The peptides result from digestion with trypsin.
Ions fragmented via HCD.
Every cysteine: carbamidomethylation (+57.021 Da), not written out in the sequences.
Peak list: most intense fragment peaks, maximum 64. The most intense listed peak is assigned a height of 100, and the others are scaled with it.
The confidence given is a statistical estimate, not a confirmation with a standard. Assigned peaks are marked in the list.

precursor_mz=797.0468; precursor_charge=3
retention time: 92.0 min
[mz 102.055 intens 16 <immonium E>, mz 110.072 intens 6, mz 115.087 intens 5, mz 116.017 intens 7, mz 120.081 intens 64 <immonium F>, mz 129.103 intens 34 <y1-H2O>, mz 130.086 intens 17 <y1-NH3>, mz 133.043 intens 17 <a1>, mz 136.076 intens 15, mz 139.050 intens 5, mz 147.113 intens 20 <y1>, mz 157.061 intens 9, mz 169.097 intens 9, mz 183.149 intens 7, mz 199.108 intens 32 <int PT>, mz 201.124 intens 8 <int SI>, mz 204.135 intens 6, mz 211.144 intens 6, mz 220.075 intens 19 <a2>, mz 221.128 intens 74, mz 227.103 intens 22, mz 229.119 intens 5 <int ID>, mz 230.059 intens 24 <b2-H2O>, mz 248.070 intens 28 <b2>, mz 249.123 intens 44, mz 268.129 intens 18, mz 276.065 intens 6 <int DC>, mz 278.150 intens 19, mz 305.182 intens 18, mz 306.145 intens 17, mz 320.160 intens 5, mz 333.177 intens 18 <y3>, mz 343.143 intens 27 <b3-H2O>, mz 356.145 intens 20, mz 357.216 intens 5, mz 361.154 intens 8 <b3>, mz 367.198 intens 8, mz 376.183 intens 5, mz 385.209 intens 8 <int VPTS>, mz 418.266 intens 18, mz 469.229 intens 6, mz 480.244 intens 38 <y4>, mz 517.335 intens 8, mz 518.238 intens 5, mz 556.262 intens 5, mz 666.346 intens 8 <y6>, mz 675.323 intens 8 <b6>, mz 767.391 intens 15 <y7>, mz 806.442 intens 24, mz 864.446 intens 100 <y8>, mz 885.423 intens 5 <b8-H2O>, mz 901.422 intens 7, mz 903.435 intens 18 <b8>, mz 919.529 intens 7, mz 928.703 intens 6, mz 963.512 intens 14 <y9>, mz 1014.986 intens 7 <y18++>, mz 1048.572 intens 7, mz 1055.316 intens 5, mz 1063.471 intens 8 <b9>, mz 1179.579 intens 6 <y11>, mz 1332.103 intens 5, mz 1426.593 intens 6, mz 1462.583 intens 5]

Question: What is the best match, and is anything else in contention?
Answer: CSIASRIDCFSEVPTSVFGEK
Confidence: 0.99
Runners-up: nothing close